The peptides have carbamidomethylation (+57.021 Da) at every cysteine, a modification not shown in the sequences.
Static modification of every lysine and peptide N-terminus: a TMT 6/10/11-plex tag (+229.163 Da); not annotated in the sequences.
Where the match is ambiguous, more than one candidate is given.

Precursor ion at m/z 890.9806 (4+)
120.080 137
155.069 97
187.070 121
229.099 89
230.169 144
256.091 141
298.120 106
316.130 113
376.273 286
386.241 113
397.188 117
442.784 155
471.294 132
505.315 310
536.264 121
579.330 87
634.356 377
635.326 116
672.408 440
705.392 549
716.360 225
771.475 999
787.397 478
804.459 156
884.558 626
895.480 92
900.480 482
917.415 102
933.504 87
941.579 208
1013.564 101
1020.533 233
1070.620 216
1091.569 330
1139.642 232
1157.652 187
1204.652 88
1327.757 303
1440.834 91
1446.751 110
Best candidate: LISEVIGESLGIPM[Oxidation]SVLMGANIASEVAEEK
Match probability: 60%
Competing matches: LISEVIGESLGIPMSVLM[Oxidation]GANIASEVAEEK, 40%
Interpreted peaks under the best match: 187.070 [int(GE)], 230.169 [cleaved tag], 376.273 [y1], 505.315 [y2], 634.356 [y3], 672.408 [b4], 705.392 [y4], 771.475 [b5], 804.459 [y5], 884.558 [b6], 895.480 [y15++], 933.504 [y6], 941.579 [b7], 1020.533 [y7], 1070.620 [b8], 1091.569 [y8], 1139.642 [b9-H2O], 1157.652 [b9], 1204.652 [y9], 1327.757 [b11], 1440.834 [b12], 1446.751 [y12]

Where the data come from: Proteins were digested with trypsin. The fragments were produced by HCD.